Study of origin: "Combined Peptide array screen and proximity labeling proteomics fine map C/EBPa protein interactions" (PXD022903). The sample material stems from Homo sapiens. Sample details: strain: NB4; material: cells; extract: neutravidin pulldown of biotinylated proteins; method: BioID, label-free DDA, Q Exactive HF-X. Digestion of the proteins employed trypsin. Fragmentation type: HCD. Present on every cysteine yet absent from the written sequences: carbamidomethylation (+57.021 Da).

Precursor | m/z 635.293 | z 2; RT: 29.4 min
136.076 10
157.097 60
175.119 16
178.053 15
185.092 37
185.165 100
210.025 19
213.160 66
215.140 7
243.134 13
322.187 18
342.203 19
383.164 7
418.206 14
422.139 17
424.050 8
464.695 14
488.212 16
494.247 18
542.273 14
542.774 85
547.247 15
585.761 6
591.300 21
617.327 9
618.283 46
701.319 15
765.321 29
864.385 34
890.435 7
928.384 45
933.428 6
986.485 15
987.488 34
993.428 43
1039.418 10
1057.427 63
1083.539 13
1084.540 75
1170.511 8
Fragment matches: 175.119 y1 +R, 418.206 y3 +NE, 547.247 y4 +E, 618.283 y5 +A, 765.321 y6 +M[+15.9949], 383.164 y6(2+), 928.384 y7 +Y, 464.695 y7(2+), 1057.427 y8 +E, 1170.511 y9 +L, 585.761 y9(2+), 213.160 b2 +VL, 342.203 b3 +E, 701.319 y6-CH4SO, 864.385 y7-CH4SO, 993.428 y8-CH4SO, 1039.418 y8-H2O, 185.165 a2, 215.140 int LE-CO, 243.134 int LE, 136.076 immonium Y
Top candidate: VLEYM[+15.9949]AENER
Confidence in the match: high, 99%
Modifications: oxidation on M5
Theoretical neutral mass: 1268.5707 Da
Share of listed intensity explained: 54%
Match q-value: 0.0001
From protein: CCAAT/enhancer-binding protein epsilon (CEBPE, Q15744)
Precursor neutral mass: 1268.571 Da
Residues the ladder does not order: N8-E9